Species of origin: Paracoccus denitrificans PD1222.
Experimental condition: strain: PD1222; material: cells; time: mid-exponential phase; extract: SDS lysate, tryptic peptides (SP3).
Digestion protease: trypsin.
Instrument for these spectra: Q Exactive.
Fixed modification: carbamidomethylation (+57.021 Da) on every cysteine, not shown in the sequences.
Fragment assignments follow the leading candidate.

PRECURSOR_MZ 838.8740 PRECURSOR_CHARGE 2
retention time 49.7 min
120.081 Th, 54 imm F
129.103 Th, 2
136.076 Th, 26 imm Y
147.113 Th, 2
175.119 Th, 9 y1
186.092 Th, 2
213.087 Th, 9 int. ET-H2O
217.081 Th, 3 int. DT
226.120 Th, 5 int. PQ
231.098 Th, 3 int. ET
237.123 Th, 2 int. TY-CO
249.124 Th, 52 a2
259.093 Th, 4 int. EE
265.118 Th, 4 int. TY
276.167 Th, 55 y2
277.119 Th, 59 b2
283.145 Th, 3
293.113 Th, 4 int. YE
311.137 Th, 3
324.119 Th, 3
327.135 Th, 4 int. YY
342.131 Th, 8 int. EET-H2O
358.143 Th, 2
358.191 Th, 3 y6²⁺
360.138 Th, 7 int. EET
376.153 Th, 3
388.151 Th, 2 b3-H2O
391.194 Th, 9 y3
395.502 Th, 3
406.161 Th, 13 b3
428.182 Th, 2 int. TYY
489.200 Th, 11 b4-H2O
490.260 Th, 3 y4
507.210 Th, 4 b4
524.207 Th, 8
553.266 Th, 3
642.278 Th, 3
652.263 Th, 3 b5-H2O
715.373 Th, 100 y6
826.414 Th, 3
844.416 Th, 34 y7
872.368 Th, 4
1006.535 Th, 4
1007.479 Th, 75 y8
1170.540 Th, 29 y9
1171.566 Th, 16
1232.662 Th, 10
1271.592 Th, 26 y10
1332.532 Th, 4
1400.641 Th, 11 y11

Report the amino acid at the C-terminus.
Arginine, i.e. R.

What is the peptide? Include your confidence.
FEETYYEPQVDTR
ID confidence: near certain, 99%
Not ruled out: nothing close

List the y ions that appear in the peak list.
y1, y2, y3, y4, y6, y7, y8, y9, y10 and y11.

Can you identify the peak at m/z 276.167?
The identity of the m/z 276.167 peak is y2: the last 2 residues (TR), charge 1+.

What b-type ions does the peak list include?
b2, b3 and b4.